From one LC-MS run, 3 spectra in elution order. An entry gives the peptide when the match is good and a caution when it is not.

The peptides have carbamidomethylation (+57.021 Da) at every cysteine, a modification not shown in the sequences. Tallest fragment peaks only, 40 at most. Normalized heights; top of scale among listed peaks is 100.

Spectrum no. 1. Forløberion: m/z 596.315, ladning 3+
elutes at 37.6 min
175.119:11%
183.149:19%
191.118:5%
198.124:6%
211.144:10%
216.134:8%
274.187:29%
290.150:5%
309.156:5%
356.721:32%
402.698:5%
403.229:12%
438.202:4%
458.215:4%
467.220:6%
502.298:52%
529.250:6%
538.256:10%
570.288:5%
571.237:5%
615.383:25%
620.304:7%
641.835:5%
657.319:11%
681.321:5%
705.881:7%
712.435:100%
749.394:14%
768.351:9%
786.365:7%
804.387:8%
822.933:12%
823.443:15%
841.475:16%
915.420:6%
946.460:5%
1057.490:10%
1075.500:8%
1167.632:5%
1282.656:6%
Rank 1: AAFSKDES(-h2o)KEPIVEVR (moderate, 80%); else AAFSKDE(-h2o)SKEPIVEVR (very low, 5%)
Protein's organism: Mus musculus
Assignments (top candidate): 175.12 [y1+]; 183.15 [internal-PI-CO]; 198.12 [internal-S(-h2o)K]; 211.14 [internal-PI]; 216.13 [internal-SK]; 274.19 [y2+]; 290.15 [b3+]; 356.72 [y6++]; 403.23 [y3+]; 502.30 [y4+]; 529.25 [b10-H2O++]; 538.26 [b10++]; 615.38 [y5+]; 620.30 [b6+]; 641.84 [y11++]; 705.88 [y12++]; 712.44 [y6+]; 749.39 [y13++]; 822.93 [y14++]; 841.48 [y7+]; 946.46 [b9+]; 1057.49 [b10-H2O+]; 1075.50 [b10+]; 1167.63 [y10+]; 1282.66 [y11+]

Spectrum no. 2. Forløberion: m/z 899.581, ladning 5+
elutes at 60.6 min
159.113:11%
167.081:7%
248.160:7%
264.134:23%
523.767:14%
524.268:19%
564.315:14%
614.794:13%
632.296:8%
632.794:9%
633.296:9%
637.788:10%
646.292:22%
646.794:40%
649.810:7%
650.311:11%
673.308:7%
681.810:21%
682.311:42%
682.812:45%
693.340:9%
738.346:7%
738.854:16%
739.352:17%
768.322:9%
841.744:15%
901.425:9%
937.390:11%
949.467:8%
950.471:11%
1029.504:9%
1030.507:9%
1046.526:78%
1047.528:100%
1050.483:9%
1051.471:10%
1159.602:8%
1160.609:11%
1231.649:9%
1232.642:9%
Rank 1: no confident match

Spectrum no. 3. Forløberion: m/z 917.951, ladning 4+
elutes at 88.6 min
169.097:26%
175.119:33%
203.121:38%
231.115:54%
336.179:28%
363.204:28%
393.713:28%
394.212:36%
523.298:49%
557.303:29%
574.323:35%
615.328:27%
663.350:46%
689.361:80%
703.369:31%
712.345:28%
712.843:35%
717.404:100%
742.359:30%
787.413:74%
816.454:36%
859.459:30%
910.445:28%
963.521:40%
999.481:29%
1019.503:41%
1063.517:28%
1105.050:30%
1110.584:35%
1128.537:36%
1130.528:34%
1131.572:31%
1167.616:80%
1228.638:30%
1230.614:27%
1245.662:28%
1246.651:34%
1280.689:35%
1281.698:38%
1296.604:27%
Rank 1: GIPPPPQTAPPPPPAPYYFDSGPPPTFS(ph)PPPPPGR at M+1 (low, 50%); else anything else (low, 50%)
Assignments: 175.12 [y1+]; 363.20 [internal-APPP]; 393.71 [y8-H3PO4++]; 394.21 [y8-H3PO4++ isotope]; 523.30 [y5+]; 663.35 [y13-H3PO4++]; 712.35 [y13++]; 712.84 [y13++ isotope]; 717.40 [y7+]; 859.46 [b9+]; 1228.64 [y12-H3PO4+]

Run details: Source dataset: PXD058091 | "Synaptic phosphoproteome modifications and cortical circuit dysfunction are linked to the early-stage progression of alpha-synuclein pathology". Taxon: Mus musculus. The sample: strain: C57; material: sensorimotor cortex homogenate; treatment: alpha-synuclein preformed fibrils; time: 3 months post-injection; extract: phosphopeptide enrichment (PolyMAC). Protease used: trypsin. Run on Orbitrap Fusion Lumos, fragmented with HCD.